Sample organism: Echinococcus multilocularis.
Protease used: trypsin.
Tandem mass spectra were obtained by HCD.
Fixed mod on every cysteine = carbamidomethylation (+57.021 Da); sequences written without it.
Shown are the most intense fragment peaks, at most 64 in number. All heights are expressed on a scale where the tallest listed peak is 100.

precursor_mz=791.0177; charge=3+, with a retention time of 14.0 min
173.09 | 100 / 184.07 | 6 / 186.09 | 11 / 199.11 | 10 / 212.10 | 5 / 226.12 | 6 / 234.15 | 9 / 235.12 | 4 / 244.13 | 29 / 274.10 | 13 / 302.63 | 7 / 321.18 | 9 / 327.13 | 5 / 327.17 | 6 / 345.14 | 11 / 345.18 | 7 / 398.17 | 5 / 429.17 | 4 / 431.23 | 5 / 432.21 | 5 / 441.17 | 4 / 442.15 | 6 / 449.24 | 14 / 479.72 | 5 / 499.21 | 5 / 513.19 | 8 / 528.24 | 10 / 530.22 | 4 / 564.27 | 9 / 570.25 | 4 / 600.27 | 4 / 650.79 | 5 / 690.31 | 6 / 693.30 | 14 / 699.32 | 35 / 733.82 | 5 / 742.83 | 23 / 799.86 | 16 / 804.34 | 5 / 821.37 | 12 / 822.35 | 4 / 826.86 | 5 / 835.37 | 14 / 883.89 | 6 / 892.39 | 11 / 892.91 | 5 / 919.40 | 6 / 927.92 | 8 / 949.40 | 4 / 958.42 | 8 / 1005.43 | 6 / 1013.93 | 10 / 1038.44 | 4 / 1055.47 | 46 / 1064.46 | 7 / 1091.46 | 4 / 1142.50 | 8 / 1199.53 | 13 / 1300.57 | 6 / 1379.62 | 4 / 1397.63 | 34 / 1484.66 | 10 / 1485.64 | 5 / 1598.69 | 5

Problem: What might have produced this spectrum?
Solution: TAATGDANANSPTGSPHQEDQSSK
Probability: 99%

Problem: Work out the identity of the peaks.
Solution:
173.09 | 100 [b2] / 184.07 | 6 [?] / 186.09 | 11 [internal AN] / 199.11 | 10 [internal PT] / 212.10 | 5 [?] / 226.12 | 6 [b3-H2O] / 234.15 | 9 [y2] / 235.12 | 4 [internal PH] / 244.13 | 29 [b3] / 274.10 | 13 [internal TGD] / 302.63 | 7 [?] / 321.18 | 9 [y3] / 327.13 | 5 [?] / 327.17 | 6 [b4-H2O] / 345.14 | 11 [?] / 345.18 | 7 [b4] / 398.17 | 5 [?] / 429.17 | 4 [?] / 431.23 | 5 [y4-H2O] / 432.21 | 5 [y4-NH3] / 441.17 | 4 [?] / 442.15 | 6 [?] / 449.24 | 14 [y4] / 479.72 | 5 [y8++] / 499.21 | 5 [b6-H2O] / 513.19 | 8 [?] / 528.24 | 10 [y9++] / 530.22 | 4 [?] / 564.27 | 9 [y5] / 570.25 | 4 [b7-H2O] / 600.27 | 4 [y11++] / 650.79 | 5 [y12++] / 690.31 | 6 [y13-H2O++] / 693.30 | 14 [y6] / 699.32 | 35 [y13++] / 733.82 | 5 [y14-H2O++] / 742.83 | 23 [y14++] / 799.86 | 16 [y15++] / 804.34 | 5 [y7-NH3] / 821.37 | 12 [y7] / 822.35 | 4 [?] / 826.86 | 5 [y16-NH3++] / 835.37 | 14 [y16++] / 883.89 | 6 [y17-NH3++] / 892.39 | 11 [y17++] / 892.91 | 5 [?] / 919.40 | 6 [y18-NH3++] / 927.92 | 8 [y18++] / 949.40 | 4 [?] / 958.42 | 8 [y8] / 1005.43 | 6 [y20-NH3++] / 1013.93 | 10 [y20++] / 1038.44 | 4 [y9-NH3] / 1055.47 | 46 [y9] / 1064.46 | 7 [y21++] / 1091.46 | 4 [y22-NH3++] / 1142.50 | 8 [y10] / 1199.53 | 13 [y11] / 1300.57 | 6 [y12] / 1379.62 | 4 [y13-H2O] / 1397.63 | 34 [y13] / 1484.66 | 10 [y14] / 1485.64 | 5 [?] / 1598.69 | 5 [y15]

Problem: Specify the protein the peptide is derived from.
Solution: FERM domain containing protein 3 (EmuJ_000890800, A0A068YG04), residues 274 to 297.

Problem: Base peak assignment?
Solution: That peak, m/z 173.09, is b2: the first 2 residues (TA), charge 1+.

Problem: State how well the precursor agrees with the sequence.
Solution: With a calculated m/z of 791.0179, the error comes to -0.3 ppm.

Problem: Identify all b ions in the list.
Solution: b2, b3 and b4.